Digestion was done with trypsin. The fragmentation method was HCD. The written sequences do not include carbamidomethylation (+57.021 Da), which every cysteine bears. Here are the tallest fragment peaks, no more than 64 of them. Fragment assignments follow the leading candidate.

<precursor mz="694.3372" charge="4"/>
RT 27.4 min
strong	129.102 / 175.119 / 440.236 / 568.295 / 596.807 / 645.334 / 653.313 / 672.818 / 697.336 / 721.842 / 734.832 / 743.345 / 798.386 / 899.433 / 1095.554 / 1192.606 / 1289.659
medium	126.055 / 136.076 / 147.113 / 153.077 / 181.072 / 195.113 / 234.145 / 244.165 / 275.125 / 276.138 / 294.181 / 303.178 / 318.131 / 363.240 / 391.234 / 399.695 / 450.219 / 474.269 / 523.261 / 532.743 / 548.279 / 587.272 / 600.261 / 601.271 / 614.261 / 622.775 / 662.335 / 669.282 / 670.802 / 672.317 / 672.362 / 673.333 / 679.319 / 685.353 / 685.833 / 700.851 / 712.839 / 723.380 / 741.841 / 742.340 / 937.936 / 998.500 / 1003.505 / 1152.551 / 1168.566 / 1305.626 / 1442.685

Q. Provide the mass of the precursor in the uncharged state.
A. It is 2773.320 Da, since (m/z − 1.00728) × 4 gives that value.

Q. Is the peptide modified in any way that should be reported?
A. Yes (carbamylation on the N-terminus).

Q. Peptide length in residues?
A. The peptide has 26 residues.

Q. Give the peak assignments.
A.
y1 +R: 175.119
y3 +GA: 303.178
y4 +H: 440.236
y5 +Q: 568.295
y6 +E: 697.336
y7 +T: 798.386
y7^2: 399.695
y8 +T: 899.433
y8^2: 450.219
y9 +V: 998.500
y10 +P: 1095.554
y10^2: 548.279
y11 +P: 1192.606
y11^2: 596.807
y12 +P: 1289.659
y12^2: 645.334
b1 +[+43.0058]-H: 181.072
b2 +H: 318.131
b12^2: 622.775
b13^2 +L: 679.319
b14^2 +Q: 743.345
y5-NH3^2: 276.138
y13-NH3^2: 700.851
b14-NH3^2: 734.832
a1: 153.077
int. PP: 195.113
int. PPV: 294.181
int. PPPV: 391.234

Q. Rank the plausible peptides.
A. [+43.0058]-HHSDGSVSLSGHLQPPPVTTEQHGAR
Probability: 0.99
Other candidates: none found

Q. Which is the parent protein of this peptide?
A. Tapasin (TAPBP, O15533), residues 354 to 379.

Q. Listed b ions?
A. b1, b2, b12, b13 and b14.